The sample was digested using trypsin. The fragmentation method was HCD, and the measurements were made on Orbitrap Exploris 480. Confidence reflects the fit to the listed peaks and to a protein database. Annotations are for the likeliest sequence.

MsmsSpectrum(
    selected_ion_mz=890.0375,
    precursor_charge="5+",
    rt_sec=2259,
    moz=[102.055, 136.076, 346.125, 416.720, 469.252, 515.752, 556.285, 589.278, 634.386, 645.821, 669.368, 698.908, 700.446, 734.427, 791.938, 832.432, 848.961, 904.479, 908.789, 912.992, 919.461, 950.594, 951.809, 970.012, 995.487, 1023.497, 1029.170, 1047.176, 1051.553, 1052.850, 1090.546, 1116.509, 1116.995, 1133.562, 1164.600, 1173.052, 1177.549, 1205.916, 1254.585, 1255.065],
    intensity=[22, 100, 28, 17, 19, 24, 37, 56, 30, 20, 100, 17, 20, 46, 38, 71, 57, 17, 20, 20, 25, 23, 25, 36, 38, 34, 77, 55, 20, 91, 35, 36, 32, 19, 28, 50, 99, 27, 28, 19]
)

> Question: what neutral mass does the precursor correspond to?
The expression (m/z − 1.00728) × 5 evaluates to 4445.151 Da.

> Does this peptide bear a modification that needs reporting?
No modifications to list.

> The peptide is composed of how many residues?
39 residues long.

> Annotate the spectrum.
y6: 700.446
y8 +HL: 950.594
y11^2+ +GFI: 634.386
y12^2+ +E: 698.908
y13^2+ +A: 734.427
y14^2+ +D: 791.938
y15^2+ +N: 848.961
y16^2+ +Q: 912.992
y17^2+ +N: 970.012
y18^2+ +Y: 1051.553
y24^3+: 908.789
y25^3+ +E: 951.809
y26^3+ +M: 995.487
y27^3+ +T: 1029.170
y28^3+ +A: 1052.850
y29^3+ +I: 1090.546
y30^3+ +E: 1133.562
b4: 469.252
b5 +S: 556.285
b6 +L: 669.368
b7 +Y: 832.432
b7^2+: 416.720
b8 +S: 919.461
b10 +EE: 1177.549
b10^2+: 589.278
b11^2+ +I: 645.821
b20^2+: 1116.509
b21^2+ +L: 1173.052
b22^2+ +Y: 1254.585
y16-NH3^2+: 904.479
b9-H2O^2+: 515.752
SEE internal: 346.125
E immonium: 102.055
Y immonium: 136.076

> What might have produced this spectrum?
- RSPQSLYSEEIATMEGGHEELYNQNDAEGFIHLNGLRLK: 99%

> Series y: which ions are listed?
y6, y8, y11, y12, y13, y14, y15, y16, y17, y18, y24, y25, y26, y27, y28, y29 and y30.